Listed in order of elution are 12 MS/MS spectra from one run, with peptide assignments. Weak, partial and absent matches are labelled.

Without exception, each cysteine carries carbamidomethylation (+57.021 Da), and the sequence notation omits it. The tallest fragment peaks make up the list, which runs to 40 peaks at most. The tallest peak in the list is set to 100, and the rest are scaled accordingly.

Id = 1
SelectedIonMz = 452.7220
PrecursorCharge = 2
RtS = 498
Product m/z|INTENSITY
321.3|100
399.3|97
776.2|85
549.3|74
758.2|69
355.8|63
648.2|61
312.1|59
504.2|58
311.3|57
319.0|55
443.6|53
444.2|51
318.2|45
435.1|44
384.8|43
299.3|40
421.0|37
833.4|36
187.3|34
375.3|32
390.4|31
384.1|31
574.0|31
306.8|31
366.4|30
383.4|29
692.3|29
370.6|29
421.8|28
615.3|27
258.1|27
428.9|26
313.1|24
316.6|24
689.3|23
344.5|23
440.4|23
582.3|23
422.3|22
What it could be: {"AGGAVSGEEK": "very strong, 99%"}
Monoisotopic mass: 903.4298 Da; Species: Mus musculus
Marked peaks:
- y8+, 776.2
- y5+, 549.3
- b9+, 758.2
- y6+, 648.2
- prec-H2O++, 443.6
- y9+, 833.4
- y2-H2O+, 258.1

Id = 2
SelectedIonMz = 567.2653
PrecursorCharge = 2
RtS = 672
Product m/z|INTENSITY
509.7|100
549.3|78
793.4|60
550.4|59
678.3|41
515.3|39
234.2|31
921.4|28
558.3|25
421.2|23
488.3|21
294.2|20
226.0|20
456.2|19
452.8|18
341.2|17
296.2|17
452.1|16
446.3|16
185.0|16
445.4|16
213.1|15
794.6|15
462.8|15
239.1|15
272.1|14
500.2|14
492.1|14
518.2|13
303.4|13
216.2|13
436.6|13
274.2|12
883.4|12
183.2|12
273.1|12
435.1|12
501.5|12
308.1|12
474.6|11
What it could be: {"DPQDYPDRK": "very strong, 99%"}
Monoisotopic mass: 1132.5149 Da; Species: Mus musculus
Marked peaks:
- y8++, 509.7
- y6+, 793.4
- y5+, 678.3
- y4+, 515.3
- y7+, 921.4
- prec-H2O++, 558.3
- b4+, 456.2
- b3+, 341.2
- a2+, 185.0
- b2+, 213.1

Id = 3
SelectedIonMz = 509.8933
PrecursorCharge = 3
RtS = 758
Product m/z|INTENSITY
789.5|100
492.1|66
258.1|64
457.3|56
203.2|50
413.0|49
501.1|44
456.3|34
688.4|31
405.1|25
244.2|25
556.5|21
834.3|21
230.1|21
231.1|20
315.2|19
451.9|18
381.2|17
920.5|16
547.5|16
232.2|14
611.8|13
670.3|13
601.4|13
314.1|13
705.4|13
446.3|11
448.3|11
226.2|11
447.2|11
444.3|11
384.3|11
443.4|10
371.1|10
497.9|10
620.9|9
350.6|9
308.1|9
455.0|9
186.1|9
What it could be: {"EGTEEASGPSHVDGR": "very strong, 99%"}
Monoisotopic mass: 1526.6597 Da; Species: Mus musculus
Marked peaks:
- y10++, 492.1
- y8++, 413.0
- y9++, 456.3
- y11++, 556.5
- b8++, 381.2
- y6+, 670.3
- y4+, 446.3
- y7++, 384.3
- y12++, 620.9

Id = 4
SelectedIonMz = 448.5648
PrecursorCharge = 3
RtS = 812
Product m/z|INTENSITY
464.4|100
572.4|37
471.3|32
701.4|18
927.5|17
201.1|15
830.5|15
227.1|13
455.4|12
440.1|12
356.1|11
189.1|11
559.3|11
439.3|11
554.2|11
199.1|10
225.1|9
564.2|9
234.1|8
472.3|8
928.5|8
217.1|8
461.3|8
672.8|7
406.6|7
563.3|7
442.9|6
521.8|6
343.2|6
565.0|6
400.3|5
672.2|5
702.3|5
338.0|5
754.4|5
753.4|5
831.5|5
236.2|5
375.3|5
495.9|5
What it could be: {"TVTDPEETPARK": "very strong, 99%"}
Monoisotopic mass: 1342.6729 Da; Species: Mus musculus
Marked peaks:
- y8++, 464.4
- y5+, 572.4
- y4+, 471.3
- y6+, 701.4
- y8+, 927.5
- b2+, 201.1
- y7+, 830.5
- y8-H2O++, 455.4
- y4+ M+1, 472.3
- y8+ M+1, 928.5
- y10-H2O++, 563.3
- y6+ M+1, 702.3
- b7-H2O+, 754.4
- y7+ M+1, 831.5
- y4++, 236.2

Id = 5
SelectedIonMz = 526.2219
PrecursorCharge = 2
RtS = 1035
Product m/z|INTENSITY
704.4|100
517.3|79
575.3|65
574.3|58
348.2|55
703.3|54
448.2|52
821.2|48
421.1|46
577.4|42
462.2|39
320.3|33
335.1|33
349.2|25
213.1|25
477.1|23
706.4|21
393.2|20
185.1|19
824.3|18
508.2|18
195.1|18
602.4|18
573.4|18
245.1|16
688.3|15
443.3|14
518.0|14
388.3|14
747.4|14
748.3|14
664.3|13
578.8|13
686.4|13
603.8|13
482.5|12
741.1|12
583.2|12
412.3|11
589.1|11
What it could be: {"ETDEELCR": "very strong, 99%"}
Monoisotopic mass: 1050.4288 Da; Species: Mus musculus
Marked peaks:
- prec-H2O++, 517.3
- y3+, 448.2
- y6+, 821.2
- y4+, 577.4
- y7++, 462.2
- y2+, 335.1
- b2-H2O+, 213.1
- y5+, 706.4
- y5-H2O+, 688.3

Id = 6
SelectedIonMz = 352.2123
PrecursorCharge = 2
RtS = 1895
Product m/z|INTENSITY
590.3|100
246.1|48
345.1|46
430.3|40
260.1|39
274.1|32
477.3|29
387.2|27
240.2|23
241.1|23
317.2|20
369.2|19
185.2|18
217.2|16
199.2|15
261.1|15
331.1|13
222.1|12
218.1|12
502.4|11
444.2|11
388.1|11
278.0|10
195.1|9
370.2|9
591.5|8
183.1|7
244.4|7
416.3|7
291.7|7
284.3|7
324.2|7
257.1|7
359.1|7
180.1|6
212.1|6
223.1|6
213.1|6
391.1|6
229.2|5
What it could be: {"MAGIAIK": "moderate, 80%", "something unlisted": "very weak, 20%"}
Marked peaks:
- y2+, 260.1
- y3+, 331.1
- y4+ or b5+, 444.2

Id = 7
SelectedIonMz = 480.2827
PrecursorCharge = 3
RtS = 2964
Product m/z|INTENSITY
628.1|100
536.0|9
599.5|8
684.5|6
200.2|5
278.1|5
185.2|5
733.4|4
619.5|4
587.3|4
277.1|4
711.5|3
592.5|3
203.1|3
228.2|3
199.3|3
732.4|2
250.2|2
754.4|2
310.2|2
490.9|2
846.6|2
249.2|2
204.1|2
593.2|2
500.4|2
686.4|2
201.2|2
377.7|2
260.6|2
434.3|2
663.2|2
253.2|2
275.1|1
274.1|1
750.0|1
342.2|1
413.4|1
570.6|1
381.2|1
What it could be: {"ALGGCIRPNVILR": "very strong, 99%"}
Monoisotopic mass: 1437.8238 Da; Species: Mus musculus
Marked peaks:
- y11++, 628.1
- y10++, 599.5
- y12++, 684.5
- b2+, 185.2
- y6+, 711.5
- y8++, 490.9

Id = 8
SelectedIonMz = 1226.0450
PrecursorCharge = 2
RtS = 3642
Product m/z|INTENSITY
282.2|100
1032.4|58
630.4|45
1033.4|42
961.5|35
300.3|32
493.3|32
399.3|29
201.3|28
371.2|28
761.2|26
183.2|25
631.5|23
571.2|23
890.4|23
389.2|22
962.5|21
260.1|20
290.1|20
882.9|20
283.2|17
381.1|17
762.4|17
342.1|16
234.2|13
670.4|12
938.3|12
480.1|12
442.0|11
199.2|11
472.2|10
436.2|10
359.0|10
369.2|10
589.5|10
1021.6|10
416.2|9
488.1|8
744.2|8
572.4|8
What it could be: {"VTVVCEPEDYAGVAAEMHGSDSK": "very strong, 99%"}
Monoisotopic mass: 2450.0730 Da; Species: Mus musculus
Marked peaks:
- b3-H2O+, 282.2
- y10+, 1032.4
- y6+, 630.4
- y10+ M+1, 1033.4
- y9+, 961.5
- b3+, 300.3
- y5+, 493.3
- b4+, 399.3
- b2+, 201.3
- a4+, 371.2
- y7+, 761.2
- b2-H2O+, 183.2
- y6+ M+1, 631.5
- y8+, 890.4
- y9+ M+1, 962.5
- y7+ M+1, 762.4
- y2+, 234.2
- b6-H2O+, 670.4
- y4+, 436.2

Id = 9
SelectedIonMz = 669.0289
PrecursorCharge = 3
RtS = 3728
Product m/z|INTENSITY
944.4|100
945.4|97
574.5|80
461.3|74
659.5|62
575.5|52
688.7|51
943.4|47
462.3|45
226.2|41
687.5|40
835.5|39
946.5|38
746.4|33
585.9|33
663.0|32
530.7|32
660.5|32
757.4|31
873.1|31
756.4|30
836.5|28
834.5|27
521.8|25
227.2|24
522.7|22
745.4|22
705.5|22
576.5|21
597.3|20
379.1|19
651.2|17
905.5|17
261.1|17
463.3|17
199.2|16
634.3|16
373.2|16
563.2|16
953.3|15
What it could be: {"VEMEIVNMLEKNTTLLK": "weak, 55%", "something unlisted": "weak, 45%"}
Marked peaks:
- b10-H2O++, 585.9
- prec-H2O+++, 663.0
- y9++ or b9++, 530.7
- y3+, 373.2

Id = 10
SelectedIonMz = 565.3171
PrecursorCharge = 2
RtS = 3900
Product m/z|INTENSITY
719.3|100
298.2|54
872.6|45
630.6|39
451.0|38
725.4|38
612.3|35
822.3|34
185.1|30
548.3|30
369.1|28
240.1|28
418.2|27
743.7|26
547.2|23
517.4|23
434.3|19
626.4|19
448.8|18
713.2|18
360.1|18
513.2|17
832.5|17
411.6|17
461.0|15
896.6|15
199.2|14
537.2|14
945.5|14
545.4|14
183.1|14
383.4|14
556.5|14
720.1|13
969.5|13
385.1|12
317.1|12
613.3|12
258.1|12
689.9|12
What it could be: {"LALLPSDCLK": "strong, 90%"}
Monoisotopic mass: 1128.6213 Da; Species: Mus musculus
Marked peaks:
- y6+, 719.3
- b3+, 298.2
- b2+, 185.1
- y6++, 360.1
- y7+, 832.5
- y8+, 945.5
- prec-H2O++, 556.5

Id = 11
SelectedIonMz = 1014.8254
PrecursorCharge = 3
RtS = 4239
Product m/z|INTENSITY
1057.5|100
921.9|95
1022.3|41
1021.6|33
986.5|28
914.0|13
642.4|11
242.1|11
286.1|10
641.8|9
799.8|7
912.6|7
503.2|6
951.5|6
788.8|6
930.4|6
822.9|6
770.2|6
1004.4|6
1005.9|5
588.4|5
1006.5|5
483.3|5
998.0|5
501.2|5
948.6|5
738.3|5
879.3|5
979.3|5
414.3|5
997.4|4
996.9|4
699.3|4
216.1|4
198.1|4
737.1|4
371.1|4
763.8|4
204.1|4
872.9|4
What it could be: {"TALQSGDDAAAAEPFAEDSCAARPLALPAR": "strong, 90%"}
Monoisotopic mass: 3041.4513 Da; Species: Mus musculus
Marked peaks:
- y20++, 1057.5
- y17++, 921.9
- y19++, 1021.6
- y27-H2O+++, 914.0
- b3+, 286.1
- y12++, 641.8
- b10+, 930.4
- b20++, 1004.4
- b5+, 501.2
- b4+, 414.3

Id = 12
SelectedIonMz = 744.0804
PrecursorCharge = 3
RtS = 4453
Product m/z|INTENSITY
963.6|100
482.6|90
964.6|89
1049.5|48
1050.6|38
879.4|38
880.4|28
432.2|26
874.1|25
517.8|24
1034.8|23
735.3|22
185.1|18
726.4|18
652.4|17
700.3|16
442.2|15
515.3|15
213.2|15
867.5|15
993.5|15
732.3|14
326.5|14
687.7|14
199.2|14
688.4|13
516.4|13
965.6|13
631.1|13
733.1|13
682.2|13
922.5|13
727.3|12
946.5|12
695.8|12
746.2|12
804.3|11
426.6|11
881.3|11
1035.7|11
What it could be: {"RFLNSGGFIGFAPTIHQIVR": "strong, 90%"}
Monoisotopic mass: 2229.2171 Da; Species: Mus musculus
Marked peaks:
- y8+, 963.6
- y8++, 482.6
- b10+, 1049.5
- b10+ M+1, 1050.6
- b8+, 879.4
- y9++, 517.8
- y5+, 652.4
- y4+, 515.3
- b7+, 732.3
- b17++, 922.5

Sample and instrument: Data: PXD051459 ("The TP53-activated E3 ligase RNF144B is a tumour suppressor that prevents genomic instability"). The biological source of the sample is Mus musculus. Sample conditions: material: oncogene-expressing (E1A, HRas G12V) mouse embryonic fibroblasts; genotype: control shRNA (Renilla); medium: DMEM with 10% FBS. Peptides were generated by digestion with trypsin. MS/MS on Orbitrap Eclipse, fragmentation by HCD. Expect fragment mass errors of up to 0.5 m/z.